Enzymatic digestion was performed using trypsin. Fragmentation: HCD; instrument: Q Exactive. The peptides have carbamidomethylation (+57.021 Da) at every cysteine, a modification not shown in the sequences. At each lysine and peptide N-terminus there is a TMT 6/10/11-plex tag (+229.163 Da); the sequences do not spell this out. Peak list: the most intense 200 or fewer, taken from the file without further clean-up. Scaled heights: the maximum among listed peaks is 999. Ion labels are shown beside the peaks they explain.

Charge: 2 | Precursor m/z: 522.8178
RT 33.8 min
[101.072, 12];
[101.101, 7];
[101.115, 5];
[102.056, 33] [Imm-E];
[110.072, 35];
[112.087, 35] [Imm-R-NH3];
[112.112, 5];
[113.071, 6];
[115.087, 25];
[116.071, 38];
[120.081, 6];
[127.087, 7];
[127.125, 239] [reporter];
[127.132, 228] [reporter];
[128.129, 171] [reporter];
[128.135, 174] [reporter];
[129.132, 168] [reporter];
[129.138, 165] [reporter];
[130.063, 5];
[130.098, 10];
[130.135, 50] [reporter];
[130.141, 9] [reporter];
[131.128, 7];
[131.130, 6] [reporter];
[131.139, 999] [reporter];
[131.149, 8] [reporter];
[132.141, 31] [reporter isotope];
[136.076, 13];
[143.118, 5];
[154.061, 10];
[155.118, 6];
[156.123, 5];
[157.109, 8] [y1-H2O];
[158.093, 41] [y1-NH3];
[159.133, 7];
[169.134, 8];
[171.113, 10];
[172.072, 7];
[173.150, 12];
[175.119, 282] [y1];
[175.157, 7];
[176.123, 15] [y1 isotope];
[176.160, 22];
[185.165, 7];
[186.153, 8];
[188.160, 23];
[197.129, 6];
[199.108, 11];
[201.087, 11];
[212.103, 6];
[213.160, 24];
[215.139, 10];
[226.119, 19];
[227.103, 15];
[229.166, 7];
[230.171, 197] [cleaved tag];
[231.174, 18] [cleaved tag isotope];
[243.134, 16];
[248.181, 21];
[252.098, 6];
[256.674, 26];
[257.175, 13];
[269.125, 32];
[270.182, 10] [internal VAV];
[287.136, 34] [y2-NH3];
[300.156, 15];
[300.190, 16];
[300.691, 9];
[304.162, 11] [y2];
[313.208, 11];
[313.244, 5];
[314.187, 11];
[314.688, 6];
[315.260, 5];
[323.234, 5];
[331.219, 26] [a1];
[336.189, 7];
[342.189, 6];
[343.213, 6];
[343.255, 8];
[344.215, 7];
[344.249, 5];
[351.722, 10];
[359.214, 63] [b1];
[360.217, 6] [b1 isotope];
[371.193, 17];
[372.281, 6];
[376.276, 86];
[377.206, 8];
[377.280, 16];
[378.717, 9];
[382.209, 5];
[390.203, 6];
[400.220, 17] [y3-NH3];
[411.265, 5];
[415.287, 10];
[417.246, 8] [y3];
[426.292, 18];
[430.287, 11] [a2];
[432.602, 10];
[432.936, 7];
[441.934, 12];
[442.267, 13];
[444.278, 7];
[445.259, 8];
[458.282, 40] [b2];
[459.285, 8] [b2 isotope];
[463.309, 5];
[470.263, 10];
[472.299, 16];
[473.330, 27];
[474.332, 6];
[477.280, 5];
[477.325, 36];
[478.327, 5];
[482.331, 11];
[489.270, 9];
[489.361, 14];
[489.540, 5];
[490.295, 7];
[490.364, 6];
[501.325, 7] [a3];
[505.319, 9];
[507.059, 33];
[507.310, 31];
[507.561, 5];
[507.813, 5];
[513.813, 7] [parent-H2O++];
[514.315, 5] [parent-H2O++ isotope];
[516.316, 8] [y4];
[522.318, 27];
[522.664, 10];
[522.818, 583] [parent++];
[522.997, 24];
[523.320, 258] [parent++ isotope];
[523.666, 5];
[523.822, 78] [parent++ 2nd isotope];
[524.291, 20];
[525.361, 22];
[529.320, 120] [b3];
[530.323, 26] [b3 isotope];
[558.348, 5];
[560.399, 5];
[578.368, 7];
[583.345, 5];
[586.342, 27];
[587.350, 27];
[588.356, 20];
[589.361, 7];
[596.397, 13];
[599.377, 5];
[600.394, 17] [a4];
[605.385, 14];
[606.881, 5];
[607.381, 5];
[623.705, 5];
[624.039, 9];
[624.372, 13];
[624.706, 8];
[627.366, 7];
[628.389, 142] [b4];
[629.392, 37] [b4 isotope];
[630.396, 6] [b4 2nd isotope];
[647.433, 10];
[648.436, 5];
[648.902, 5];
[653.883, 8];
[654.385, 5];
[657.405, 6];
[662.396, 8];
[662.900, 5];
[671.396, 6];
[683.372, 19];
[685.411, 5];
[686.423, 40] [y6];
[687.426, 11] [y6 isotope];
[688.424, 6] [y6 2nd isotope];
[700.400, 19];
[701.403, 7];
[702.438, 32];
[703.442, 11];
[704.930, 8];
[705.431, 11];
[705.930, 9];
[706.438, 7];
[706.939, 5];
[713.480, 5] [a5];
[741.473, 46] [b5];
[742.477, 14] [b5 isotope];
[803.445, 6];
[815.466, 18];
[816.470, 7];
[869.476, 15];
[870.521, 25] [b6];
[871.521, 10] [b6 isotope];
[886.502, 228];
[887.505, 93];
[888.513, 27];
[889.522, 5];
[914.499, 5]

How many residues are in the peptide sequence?
A total of 7 residues.

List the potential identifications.
EVAVIER, probability 98%